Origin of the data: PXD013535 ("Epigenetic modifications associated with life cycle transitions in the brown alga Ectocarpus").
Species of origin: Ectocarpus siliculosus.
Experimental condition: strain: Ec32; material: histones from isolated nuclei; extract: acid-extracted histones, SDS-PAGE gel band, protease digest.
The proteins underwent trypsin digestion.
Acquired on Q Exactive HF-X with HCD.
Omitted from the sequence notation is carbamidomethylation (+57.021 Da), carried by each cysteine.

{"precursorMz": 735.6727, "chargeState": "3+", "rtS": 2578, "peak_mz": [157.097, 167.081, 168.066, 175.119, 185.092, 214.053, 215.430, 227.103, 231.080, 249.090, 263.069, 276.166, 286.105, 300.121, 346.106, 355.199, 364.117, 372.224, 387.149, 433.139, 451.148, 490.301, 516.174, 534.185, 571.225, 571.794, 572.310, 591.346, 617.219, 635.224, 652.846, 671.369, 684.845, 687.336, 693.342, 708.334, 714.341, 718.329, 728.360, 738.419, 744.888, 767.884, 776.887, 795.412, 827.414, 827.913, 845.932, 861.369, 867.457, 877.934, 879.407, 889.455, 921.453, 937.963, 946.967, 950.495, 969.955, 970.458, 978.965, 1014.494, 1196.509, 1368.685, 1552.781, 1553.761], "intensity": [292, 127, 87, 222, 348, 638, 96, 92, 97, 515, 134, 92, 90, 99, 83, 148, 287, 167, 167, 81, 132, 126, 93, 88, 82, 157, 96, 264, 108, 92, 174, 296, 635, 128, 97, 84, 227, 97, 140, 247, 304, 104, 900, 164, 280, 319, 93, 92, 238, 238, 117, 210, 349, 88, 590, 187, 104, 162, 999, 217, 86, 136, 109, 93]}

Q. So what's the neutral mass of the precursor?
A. In daltons, 2203.996, from (m/z − 1.00728) × 3.

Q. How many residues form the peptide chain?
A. It contains 19 residues.

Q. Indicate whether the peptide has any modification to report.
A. Yes. What should be reported: oxidation on M2 and oxidation on M12.

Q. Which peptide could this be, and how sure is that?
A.
1. TM[Oxidation]DSTTPSPEKM[Oxidation]EFTTITR, 99%

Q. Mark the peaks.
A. 175.12 is y1, 185.09 is b2-CH4SO, 227.10 is internal PE, 231.08 is b2-H2O, 249.09 is b2, 263.07 is internal M[Oxidation]D, 276.17 is y2, 300.12 is b3-CH4SO, 346.11 is b3-H2O, 355.20 is internal PEK, 364.12 is b3, 372.22 is y3-NH3, 387.15 is b4-CH4SO, 433.14 is b4-H2O, 451.15 is b4, 490.30 is y4, 534.19 is b5-H2O, 571.79 is y9(2+), 591.35 is y5, 652.85 is y11-CH4SO(2+), 684.85 is y11(2+), 714.34 is prec-CH4SO(3+), 728.36 is y12(2+), 738.42 is y6, 744.89 is y13-CH4SO(2+), 767.88 is y13-H2O(2+), 776.89 is y13(2+), 795.41 is y14-CH4SO(2+), 827.41 is y14(2+), 827.91 is y14(2+) 13C, 845.93 is y15-CH4SO(2+), 867.46 is y7, 877.93 is y15(2+), 889.46 is y16-CH4SO(2+), 921.45 is y16(2+), 946.97 is y17-CH4SO(2+), 950.50 is y8-CH4SO, 969.96 is y17-H2O(2+), 970.46 is y17-NH3(2+), 978.97 is y17(2+), 1014.49 is y8, 1368.69 is y11, 1552.78 is y13

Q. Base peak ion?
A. Ion: y17(2+). m/z: 978.965. Corresponds to the last 17 residues (DSTTPSPEKMEFTTITR), charge 2+.

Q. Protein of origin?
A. Proteasome subunit alpha type (Esi_0056_0116, D8LQ20), residues 199 to 217.